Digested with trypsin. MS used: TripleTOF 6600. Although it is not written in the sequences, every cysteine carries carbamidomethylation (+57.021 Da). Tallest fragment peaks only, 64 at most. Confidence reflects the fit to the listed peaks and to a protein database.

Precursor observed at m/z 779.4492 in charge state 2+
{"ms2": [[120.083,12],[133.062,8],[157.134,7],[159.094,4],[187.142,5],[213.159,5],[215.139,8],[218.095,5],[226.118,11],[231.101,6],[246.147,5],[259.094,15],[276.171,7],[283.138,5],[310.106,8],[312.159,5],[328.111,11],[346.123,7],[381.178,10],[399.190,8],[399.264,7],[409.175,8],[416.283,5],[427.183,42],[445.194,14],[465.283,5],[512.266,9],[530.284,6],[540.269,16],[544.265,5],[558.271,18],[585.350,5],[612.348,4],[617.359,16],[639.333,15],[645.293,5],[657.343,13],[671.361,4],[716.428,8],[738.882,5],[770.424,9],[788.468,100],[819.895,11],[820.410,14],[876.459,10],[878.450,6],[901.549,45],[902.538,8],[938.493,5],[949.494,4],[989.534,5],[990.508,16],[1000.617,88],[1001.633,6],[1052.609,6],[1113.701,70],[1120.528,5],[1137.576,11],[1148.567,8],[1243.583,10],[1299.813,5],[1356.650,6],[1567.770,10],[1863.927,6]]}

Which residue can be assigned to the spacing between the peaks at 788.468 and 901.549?
That is a gap of 113.081, so it matches leucine or isoleucine (L/I) (residue mass 113.084).

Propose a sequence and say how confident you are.
1. EESVIVLPGFAVGLK (0.99)

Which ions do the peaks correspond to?
120.083	imm. F
213.159	internal VI
231.101	a(2)
259.094	b(2)
328.111	b(3)-H2O
346.123	b(3)
399.264	y(4)-NH3
416.283	y(4)
427.183	b(4)-H2O
445.194	b(4)
530.284	a(5)
540.269	b(5)-H2O
558.271	b(5)
617.359	y(6)-NH3
639.333	b(6)-H2O
657.343	b(6)
770.424	b(7)
788.468	y(8)
901.549	y(9)
1000.617	y(10)
1113.701	y(11)
1299.813	y(13)

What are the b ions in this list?
b2, b3, b4, b5, b6 and b7.

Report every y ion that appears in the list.
y4, y8, y9, y10, y11 and y13.

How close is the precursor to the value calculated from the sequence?
Calculated m/z 779.4480 implies an error of +1.6 ppm.

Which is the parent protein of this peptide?
Aminotransferase (CEY00_Acc15040, A0A2R6QTN0), residues 374 to 388.